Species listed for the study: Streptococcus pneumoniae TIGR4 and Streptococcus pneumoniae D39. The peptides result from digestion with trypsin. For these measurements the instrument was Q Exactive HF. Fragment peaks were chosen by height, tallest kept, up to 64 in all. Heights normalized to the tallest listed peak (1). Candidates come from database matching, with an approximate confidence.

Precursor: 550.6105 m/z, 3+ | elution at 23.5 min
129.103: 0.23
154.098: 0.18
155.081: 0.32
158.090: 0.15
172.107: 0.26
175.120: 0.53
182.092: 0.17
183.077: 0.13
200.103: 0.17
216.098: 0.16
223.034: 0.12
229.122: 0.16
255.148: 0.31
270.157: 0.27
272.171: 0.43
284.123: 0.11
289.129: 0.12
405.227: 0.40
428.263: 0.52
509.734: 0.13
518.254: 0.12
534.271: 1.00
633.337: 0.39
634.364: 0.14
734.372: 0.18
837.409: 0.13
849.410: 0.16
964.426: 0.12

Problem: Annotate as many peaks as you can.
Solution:
175.12 y1 +R
405.23 y3 +VM
534.27 y4 +E
633.34 y5 +V
734.37 y6 +T
849.41 y7 +D
964.43 y8 +D
129.10 b2^2 +KK
158.09 y1-17
289.13 y2-17

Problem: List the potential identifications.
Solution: KKAEQTDDTVEVMR (confident)

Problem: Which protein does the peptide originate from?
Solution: DhaL domain-containing protein (SPD_0403, A0A0H2ZQS9, Streptococcus pneumoniae), residues 144 to 157.

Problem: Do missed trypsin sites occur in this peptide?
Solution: 2; cleavage was missed after K1 and K2.